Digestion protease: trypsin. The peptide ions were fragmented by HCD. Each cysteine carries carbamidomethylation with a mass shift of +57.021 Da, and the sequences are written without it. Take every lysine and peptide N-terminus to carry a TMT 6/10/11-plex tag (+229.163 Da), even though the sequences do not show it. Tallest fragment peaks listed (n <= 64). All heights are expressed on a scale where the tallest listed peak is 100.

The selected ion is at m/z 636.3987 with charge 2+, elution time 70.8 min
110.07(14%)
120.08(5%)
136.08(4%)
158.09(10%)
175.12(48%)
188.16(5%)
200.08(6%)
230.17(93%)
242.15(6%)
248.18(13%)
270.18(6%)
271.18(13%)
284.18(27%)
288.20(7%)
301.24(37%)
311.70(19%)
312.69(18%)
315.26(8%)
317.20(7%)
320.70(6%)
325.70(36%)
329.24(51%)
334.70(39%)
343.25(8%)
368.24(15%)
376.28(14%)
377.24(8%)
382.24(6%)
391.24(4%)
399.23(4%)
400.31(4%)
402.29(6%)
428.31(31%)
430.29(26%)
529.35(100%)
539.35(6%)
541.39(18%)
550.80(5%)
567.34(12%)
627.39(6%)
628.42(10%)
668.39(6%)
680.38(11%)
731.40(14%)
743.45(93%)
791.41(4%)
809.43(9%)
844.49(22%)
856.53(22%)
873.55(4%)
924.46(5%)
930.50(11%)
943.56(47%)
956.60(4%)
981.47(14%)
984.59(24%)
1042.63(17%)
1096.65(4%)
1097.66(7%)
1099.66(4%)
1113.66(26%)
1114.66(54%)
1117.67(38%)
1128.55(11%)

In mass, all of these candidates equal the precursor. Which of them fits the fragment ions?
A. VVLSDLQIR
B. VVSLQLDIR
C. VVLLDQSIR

The answer is A, VVLSDLQIR. Count of matched b and y ions: 13 for A, 9 for B and 10 for C.

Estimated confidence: very strong, 99%
Annotation:
158.09 y1-NH3
175.12 y1
230.17 whole tag
242.15 int(LQ)
271.18 y2-NH3
288.20 y2
301.24 a1
329.24 b1
399.23 y3-NH3
400.31 a2
428.31 b2
529.35 y4
541.39 b3
628.42 b4
731.40 y6
743.45 b5
844.49 y7
856.53 b6
943.56 y8
956.60 a7
984.59 b7